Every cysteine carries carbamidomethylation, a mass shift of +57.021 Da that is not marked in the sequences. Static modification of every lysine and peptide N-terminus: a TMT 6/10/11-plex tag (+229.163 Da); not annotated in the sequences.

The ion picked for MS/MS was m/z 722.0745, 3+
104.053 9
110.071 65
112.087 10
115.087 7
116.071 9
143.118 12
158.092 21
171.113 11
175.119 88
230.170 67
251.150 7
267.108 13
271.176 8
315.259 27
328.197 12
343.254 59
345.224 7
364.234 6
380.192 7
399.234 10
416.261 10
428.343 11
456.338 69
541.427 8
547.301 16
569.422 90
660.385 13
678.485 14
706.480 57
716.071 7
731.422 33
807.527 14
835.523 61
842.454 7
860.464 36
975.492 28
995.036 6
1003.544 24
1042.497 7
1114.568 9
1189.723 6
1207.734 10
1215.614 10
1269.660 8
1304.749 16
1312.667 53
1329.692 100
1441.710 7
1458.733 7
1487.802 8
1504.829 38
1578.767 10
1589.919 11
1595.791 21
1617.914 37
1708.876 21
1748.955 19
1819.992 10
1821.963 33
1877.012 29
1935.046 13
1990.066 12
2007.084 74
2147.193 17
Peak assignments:
175.119,y1
345.224,y3
416.261,y4
547.301,y5
660.385,y6
731.422,y7
860.464,y8
975.492,y9
1329.692,y12
1458.733,y13
1595.791,y14
1708.876,y15
1821.963,y16
343.254,b1
456.338,b2
569.422,b3
706.480,b4
835.523,b5
1189.723,b8
1304.749,b9
1504.829,b11
1617.914,b12
1748.955,b13
1819.992,b14
1877.012,b15
158.092,y1-NH3
271.176,y2-NH3
328.197,y3-NH3
399.234,y4-NH3
842.454,y8-H2O
1114.568,y10-NH3
1215.614,y11-NH3
1312.667,y12-NH3
1441.710,y13-NH3
1578.767,y14-NH3
1487.802,b11-NH3
315.259,a1
428.343,a2
541.427,a3
678.485,a4
807.527,a5
1589.919,a12
716.071,prec-H2O³⁺
143.118,internal-GI-CO
171.113,internal-GI
251.150,internal-IH
267.108,internal-HE
364.234,internal-IIH
380.192,internal-IHE
104.053,M immonium
110.071,H immonium
112.087,R-NH3 immonium
230.170,tag ion
Candidate sequences:
#1 LIIHEPTRDEAIMAGIR 99%
Formula: C92[13C]4H163N26[15N]O27S
Explained intensity: 88%
Backbone bonds with an ion: 14 of 16
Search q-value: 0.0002
Stretches of unproven order: P6-R8

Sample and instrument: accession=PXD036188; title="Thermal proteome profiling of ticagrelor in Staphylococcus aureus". organism=Staphylococcus aureus. Recorded for this sample: tmt mix: ticagrelor doses and temperatures (2D thermal proteome profiling). The proteins were cleaved with trypsin. Measurements were performed with Q Exactive as the instrument.